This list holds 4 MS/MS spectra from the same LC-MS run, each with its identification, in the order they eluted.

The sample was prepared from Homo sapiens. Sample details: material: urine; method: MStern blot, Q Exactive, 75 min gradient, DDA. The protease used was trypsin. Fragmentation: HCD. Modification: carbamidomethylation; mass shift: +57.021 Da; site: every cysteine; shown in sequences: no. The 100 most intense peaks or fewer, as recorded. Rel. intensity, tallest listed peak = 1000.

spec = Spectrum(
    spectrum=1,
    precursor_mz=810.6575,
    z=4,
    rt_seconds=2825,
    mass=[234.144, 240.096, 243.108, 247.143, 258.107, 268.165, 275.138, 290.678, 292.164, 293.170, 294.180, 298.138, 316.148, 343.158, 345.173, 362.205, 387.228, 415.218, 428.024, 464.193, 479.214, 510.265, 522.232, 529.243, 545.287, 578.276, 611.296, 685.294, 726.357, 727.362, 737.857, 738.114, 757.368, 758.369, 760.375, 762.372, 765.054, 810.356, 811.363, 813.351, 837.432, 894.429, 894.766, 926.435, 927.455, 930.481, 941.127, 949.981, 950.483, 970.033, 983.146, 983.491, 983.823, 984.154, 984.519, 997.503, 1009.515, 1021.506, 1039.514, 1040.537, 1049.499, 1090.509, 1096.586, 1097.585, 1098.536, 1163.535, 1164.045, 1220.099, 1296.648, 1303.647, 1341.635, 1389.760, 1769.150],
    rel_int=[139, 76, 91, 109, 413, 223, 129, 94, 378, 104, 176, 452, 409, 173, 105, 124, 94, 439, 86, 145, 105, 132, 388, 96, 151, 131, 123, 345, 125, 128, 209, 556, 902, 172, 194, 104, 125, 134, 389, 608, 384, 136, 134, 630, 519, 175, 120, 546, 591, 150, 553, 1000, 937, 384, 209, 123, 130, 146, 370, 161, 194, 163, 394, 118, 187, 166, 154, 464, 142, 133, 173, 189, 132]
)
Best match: YKPAVNQIECHPYLTQEKLIQYCQSK via the M+1 peak
Est. probability: 0.90
Mods: only the fixed ones; Share of listed intensity explained: 31%
Interpreted peaks: 234.144: y2+, 362.205: y3+, 522.232: y4+, 685.294: y5+, 813.351: y6+, 926.435: y7+, 1039.514: y8+, 1296.648: y10+, 949.981: y15++, 1098.536: y17++, 983.146: y24+++, 292.164: b2+, 345.173: y3-NH3+, 1021.506: y8-H2O+, 1009.515: y16-H2O++, 275.138: b2-NH3+, 268.165: internal PAV, 510.265: internal PAVNQ, 293.170: b2+ isotope, 950.483: y15++ isotope

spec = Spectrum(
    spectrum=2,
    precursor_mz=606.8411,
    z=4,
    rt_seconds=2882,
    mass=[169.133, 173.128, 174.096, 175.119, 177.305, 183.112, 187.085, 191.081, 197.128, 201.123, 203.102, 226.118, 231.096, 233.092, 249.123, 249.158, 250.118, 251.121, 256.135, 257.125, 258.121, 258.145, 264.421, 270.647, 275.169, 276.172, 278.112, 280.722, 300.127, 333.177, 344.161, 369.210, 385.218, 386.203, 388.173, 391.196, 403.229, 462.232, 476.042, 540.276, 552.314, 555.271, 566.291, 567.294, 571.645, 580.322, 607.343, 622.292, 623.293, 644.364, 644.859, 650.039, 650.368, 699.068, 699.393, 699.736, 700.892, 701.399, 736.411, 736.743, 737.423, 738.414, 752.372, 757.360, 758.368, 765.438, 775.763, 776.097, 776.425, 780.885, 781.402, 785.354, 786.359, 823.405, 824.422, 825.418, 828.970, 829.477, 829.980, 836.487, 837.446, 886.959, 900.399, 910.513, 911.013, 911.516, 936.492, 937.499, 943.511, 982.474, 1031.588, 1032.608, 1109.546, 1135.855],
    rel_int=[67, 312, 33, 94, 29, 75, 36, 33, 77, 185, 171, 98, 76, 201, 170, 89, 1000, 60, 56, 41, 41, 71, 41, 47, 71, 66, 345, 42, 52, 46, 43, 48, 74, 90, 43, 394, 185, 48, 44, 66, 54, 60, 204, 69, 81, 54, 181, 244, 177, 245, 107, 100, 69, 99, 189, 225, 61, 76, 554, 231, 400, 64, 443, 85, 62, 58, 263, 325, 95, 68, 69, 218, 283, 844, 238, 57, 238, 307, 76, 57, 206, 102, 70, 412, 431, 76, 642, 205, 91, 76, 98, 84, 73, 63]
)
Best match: VTEFKYGAKLGTVIRKWNGEK
Est. probability: 0.90
Mods: none; Mass error: +1.1 ppm; Share of listed intensity explained: 24%
Interpreted peaks: 333.177: y3+, 644.364: y11++, 700.892: y12++, 828.970: y15++, 910.513: y16++, 650.039: y17+++, 699.068: y18+++, 775.763: y20+++, 201.123: b2+, 258.145: y2-H2O+, 183.112: b2-H2O+, 173.128: a2+, 701.399: y12++ isotope, 776.097: y20+++ isotope, 776.425: y20+++ 2nd isotope, 829.477: y15++ isotope, 829.980: y15++ 2nd isotope, 911.013: y16++ isotope, 911.516: y16++ 2nd isotope

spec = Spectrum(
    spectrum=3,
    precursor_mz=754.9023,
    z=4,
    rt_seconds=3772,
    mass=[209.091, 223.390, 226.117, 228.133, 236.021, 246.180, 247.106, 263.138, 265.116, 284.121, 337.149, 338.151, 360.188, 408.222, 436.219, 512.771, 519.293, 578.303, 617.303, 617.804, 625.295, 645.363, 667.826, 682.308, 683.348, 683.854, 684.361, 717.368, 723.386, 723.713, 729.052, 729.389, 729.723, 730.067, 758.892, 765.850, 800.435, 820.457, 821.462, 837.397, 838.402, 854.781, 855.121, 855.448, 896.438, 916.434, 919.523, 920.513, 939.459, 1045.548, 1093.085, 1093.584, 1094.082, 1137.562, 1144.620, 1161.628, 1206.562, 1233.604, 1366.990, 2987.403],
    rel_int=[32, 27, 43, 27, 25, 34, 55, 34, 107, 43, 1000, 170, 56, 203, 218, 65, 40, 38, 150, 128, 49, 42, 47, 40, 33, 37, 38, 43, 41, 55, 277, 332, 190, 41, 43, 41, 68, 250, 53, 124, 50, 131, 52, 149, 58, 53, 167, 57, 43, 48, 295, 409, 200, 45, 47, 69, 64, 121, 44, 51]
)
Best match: EPQVYTLPPSRDELTKNQVSLTCLVK via the M+1 peak
Est. probability: 0.90
Mods: only the fixed ones; Share of listed intensity explained: 71%
Interpreted peaks: 246.180: y2+, 519.293: y4+, 820.457: y7+, 919.523: y8+, 1161.628: y10+, 645.363: y11++, 1093.085: y19++, 729.052: y19+++, 800.435: y21+++, 854.781: y22+++, 209.091: b2-H2O+, 337.149: b3-H2O+, 436.219: b4-H2O+, 683.348: b12-H2O++, 226.117: internal PQ, 228.133: internal QV, 247.106: internal YT-H2O, 263.138: internal VY, 265.116: internal YT, 682.308: internal PPSRDE, 338.151: b3-H2O+ isotope, 683.854: b12-H2O++ isotope, 684.361: b12-H2O++ 2nd isotope, 729.389: y19+++ isotope, 729.723: y19+++ 2nd isotope, 821.462: y7+ isotope, 855.121: y22+++ isotope, 855.448: y22+++ 2nd isotope, 1093.584: y19++ isotope, 1094.082: y19++ 2nd isotope

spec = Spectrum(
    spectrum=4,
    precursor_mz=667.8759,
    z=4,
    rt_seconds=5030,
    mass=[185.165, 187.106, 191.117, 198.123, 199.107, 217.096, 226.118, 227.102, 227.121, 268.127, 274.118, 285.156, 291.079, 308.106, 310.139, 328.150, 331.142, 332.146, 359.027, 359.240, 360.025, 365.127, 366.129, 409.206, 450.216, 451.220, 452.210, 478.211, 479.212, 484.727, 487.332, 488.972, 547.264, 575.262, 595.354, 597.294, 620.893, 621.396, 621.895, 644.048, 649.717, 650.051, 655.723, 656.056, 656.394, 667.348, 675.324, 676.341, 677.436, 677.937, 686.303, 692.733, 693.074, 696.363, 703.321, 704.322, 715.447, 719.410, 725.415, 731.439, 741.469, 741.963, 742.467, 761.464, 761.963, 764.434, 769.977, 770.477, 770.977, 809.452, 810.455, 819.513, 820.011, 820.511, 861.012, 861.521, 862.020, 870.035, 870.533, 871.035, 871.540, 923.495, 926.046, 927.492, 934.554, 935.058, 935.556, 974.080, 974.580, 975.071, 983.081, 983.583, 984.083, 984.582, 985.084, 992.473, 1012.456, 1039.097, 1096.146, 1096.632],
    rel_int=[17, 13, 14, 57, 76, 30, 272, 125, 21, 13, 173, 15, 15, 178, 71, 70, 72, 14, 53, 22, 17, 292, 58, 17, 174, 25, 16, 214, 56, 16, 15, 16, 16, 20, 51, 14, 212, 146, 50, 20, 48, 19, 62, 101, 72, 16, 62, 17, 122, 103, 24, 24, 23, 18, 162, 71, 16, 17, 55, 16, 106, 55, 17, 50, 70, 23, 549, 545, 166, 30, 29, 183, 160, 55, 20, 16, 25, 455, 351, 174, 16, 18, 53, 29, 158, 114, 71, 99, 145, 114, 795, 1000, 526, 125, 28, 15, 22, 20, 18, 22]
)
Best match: FCGLPQPETVGQLGTVLRNLKLAR via the M+1 peak
Est. probability: 0.90
Mods: only the fixed ones; Share of listed intensity explained: 88%
Interpreted peaks: 359.240: y3+, 487.332: y4+, 620.893: y11++, 677.436: y12++, 741.469: y13++, 769.977: y14++, 819.513: y15++, 870.035: y16++, 934.554: y17++, 983.081: y18++, 655.723: y18+++, 308.106: b2+, 365.127: b3+, 478.211: b4+, 575.262: b5+, 703.321: b6+, 761.464: y14-NH3++, 926.046: y17-NH3++, 974.080: y18-H2O++, 1012.456: b9-H2O+, 450.216: a4+, 547.264: a5+, 675.324: a6+, 198.123: internal PQ-CO, 199.107: internal PE-CO, 226.118: internal PQ, 227.102: internal PE, 285.156: internal VGQ, 310.139: internal PET-H2O, 328.150: internal PET, 331.142: internal CGL, 452.210: internal PQPE, 227.121: internal PQ isotope, 332.146: internal CGL isotope, 366.129: b3+ isotope, 451.220: a4+ isotope, 479.212: b4+ isotope, 621.396: y11++ isotope, 621.895: y11++ 2nd isotope, 656.056: y18+++ isotope, 656.394: y18+++ 2nd isotope, 677.937: y12++ isotope, 704.322: b6+ isotope, 761.963: y14-NH3++ isotope, 770.477: y14++ isotope, 770.977: y14++ 2nd isotope, 820.011: y15++ isotope, 820.511: y15++ 2nd isotope, 870.533: y16++ isotope, 871.035: y16++ 2nd isotope, 871.540: y16++ 3rd isotope, 935.058: y17++ isotope, 935.556: y17++ 2nd isotope, 974.580: y18-H2O++ isotope, 983.583: y18++ isotope, 984.083: y18++ 2nd isotope, 984.582: y18++ 3rd isotope